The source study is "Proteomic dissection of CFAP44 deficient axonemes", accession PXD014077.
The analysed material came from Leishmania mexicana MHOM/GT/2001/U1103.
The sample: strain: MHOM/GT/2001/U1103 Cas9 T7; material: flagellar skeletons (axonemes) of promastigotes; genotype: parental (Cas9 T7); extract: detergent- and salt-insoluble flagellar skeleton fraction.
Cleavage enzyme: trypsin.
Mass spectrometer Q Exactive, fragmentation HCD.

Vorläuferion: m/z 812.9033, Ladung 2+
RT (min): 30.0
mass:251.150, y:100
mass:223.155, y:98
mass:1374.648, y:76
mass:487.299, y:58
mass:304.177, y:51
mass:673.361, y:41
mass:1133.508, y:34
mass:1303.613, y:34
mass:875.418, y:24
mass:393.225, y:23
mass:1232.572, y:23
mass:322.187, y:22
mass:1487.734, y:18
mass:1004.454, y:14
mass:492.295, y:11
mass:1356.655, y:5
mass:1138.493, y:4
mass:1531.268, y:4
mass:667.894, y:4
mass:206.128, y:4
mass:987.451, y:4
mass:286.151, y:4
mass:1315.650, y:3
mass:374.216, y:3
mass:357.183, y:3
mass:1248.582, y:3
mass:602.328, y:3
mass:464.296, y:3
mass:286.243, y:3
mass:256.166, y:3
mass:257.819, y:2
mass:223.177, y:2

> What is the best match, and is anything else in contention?
HLAAVEESDADLAQR
Estimated confidence: firm
Alternative assignments: -

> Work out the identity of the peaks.
223.155 = a2, 251.150 = b2, 256.166 = internal LAA, 286.151 = y2-NH3, 304.177 = b3-H2O, 322.187 = b3, 374.216 = y3, 393.225 = b4, 464.296 = a5, 487.299 = y4, 492.295 = b5, 602.328 = y5, 673.361 = y6, 875.418 = y8, 1133.508 = y10, 1138.493 = b11, 1232.572 = y11, 1303.613 = y12, 1374.648 = y13, 1487.734 = y14

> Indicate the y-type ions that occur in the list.
y3, y4, y5, y6, y8, y10, y11, y12, y13 and y14.

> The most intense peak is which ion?
m/z 251.150, ion b2, the first 2 residues (HL), charge 1+.